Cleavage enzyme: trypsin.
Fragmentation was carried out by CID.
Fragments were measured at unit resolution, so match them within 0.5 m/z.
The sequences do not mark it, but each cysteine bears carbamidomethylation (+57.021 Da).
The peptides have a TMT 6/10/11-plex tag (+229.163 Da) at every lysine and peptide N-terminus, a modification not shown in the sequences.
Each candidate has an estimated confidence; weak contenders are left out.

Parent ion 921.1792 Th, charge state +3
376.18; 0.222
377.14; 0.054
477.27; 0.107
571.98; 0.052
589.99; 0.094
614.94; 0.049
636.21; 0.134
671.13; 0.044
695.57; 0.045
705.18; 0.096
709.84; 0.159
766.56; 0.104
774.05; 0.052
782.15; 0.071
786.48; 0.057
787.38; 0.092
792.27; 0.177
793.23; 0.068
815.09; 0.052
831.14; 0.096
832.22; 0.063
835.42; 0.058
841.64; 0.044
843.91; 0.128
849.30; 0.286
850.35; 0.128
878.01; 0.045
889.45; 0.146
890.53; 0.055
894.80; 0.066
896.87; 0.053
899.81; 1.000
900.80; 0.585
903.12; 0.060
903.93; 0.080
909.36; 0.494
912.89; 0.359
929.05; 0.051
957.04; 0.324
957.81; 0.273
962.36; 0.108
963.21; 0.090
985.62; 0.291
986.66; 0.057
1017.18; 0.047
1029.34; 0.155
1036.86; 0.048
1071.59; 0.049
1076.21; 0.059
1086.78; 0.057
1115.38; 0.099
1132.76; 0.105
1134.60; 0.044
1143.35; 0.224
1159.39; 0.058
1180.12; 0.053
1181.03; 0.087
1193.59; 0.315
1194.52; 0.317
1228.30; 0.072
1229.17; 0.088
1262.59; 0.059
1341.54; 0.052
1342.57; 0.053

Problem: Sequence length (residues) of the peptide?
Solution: Its length is 22 residues.

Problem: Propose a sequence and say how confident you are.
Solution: AEASNINSVIIETDIIGSDLTK [high, 99%]

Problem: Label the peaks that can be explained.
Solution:
* 957.04 = b16++
* 1193.59 = b21++
* 985.62 = b17++
* 849.30 = y6
* 1143.35 = b20++
* 376.18 = y1
* 792.27 = y5
* 1029.34 = b18++
* 850.35 = y6 iso1
* 843.91 = b14++
* 962.36 = y7
* 477.27 = y2
* 1115.38 = b9
* 705.18 = y4
* 787.38 = a6
* 793.23 = y5 iso1
* 786.48 = b13++
* 377.14 = y1 iso1
* 1342.57 = b11 iso1
* 1341.54 = b11
* 671.13 = b11++

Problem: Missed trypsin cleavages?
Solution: No missed cleavages.

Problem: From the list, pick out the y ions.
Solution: y1, y2, y4, y5, y6 and y7.

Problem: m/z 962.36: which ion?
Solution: m/z 962.36: y7, the last 7 residues (IGSDLTK), charge 1+.